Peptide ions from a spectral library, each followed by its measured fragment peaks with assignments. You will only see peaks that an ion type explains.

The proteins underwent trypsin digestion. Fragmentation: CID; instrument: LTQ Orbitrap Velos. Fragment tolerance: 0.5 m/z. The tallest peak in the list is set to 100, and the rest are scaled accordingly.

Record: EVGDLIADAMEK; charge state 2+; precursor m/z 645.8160
  276.16	1 (y2)
  383.12	18 (b4-H2O)
  407.14	3 (y3)
  478.19	6 (y4)
  486.25	2 (a5)
  496.19	35 (b5-H2O)
  497.31	1 (b5-H2O 13C)
  514.29	6 (b5)
  581.26	9 (y11++)
  593.21	21 (y5)
  594.18	2 (y5 13C)
  599.39	2 (a6)
  609.26	27 (b6-H2O)
  610.39	2 (b6-H2O 13C)
  627.48	19 (b6)
  628.35	5 (b6 13C)
  664.28	100 (y6)
  665.27	8 (y6 13C)
  680.30	6 (b7-H2O)
  698.35	3 (b7)
  777.36	53 (y7)
  778.33	5 (y7 13C)
  866.33	4 (b9-H2O)
  867.43	1 (b9-H2O 13C)
  890.41	15 (y8)
  891.45	1 (y8 13C)
  1005.45	3 (y9)
  1062.46	20 (y10)
  1063.60	2 (y10 13C)
Posterior probability: 99%

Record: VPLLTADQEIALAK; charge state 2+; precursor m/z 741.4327
  310.19	7 (b3)
  331.25	5 (y3)
  395.33	12 (a4)
  402.29	9 (y4)
  423.31	11 (b4)
  496.38	7 (a5)
  506.47	6 (b5-H2O)
  515.44	8 (y5)
  524.38	6 (b5)
  595.45	7 (b6)
  634.57	8 (y12-H2O++)
  643.59	4 (y12++)
  644.47	6 (y6)
  683.15	21 (y13-H2O++)
  692.14	96 (y13++)
  710.54	11 (b7)
  711.48	4 (b7 13C)
  732.26	14 (parent-H2O++)
  755.53	4 (y7-NH3)
  772.55	12 (y7)
  773.55	5 (y7 13C)
  887.55	36 (y8)
  888.57	11 (y8 13C)
  958.56	51 (y9)
  959.58	22 (y9 13C)
  967.68	9 (b9)
  968.65	5 (b9 13C)
  1059.59	100 (y10)
  1060.60	43 (y10 13C)
  1080.60	6 (b10)
  1151.67	9 (b11)
  1152.68	5 (b11 13C)
  1172.65	40 (y11)
  1173.69	18 (y11 13C)
  1264.72	4 (b12)
  1285.73	18 (y12)
  1286.72	11 (y12 13C)
Posterior probability: 99%

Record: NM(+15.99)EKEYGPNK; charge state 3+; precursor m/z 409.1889
  262.10	20 (b2)
  289.74	31 (y5++)
  324.67	15 (b5++)
  358.27	51 (y3)
  359.35	10 (y3 13C)
  415.26	48 (y4)
  416.34	10 (y4 13C)
  434.68	13 (b7++)
  482.92	100 (y8++)
  556.49	51 (y9++)
  578.36	34 (y5)
  579.45	11 (y5 13C)
  648.35	17 (b5)
Posterior probability: 99%

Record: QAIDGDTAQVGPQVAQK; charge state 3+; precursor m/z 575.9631
  346.11	12 (y3)
  413.66	20 (y8++)
  450.65	19 (b9++)
  477.67	20 (y9++)
  500.37	51 (b10++)
  528.84	59 (b11++)
  670.40	76 (y6)
  671.45	16 (y6 13C)
  683.28	9 (b7-H2O)
  690.77	19 (b14++)
  701.39	11 (b7)
  726.47	18 (b15++)
  727.42	100 (y7)
  728.43	23 (y7 13C)
  772.43	14 (b8)
  790.51	16 (b16++ or y16-H2O++)
  826.49	30 (y8)
  900.42	48 (b9)
  901.35	10 (b9 13C)
  999.53	14 (b10)
Posterior probability: 99%

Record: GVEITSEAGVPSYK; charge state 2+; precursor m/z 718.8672
  310.18	3 (y2)
  397.21	2 (y3)
  476.33	5 (y4-H2O)
  494.29	100 (y4)
  495.29	8 (y4 13C)
  500.29	4 (b5)
  587.34	2 (b6)
  593.37	8 (y5)
  640.92	3 (y12++)
  650.37	20 (y6)
  651.35	3 (y6 13C)
  698.43	4 (b7-H2O)
  710.02	3 (parent-H2O++)
  769.44	5 (b8-H2O)
  787.52	8 (b8)
  788.46	1 (b8 13C)
  826.51	3 (b9-H2O)
  844.40	8 (b9)
  850.48	6 (y8)
  915.42	3 (a10)
  925.45	23 (b10-H2O)
  937.47	12 (y9)
  938.62	2 (y9 13C)
  943.46	69 (b10)
  944.49	10 (b10 13C)
  1038.51	11 (y10)
  1039.55	2 (y10 13C)
  1151.63	3 (y11)
  1290.77	2 (b13)
Posterior probability: 99%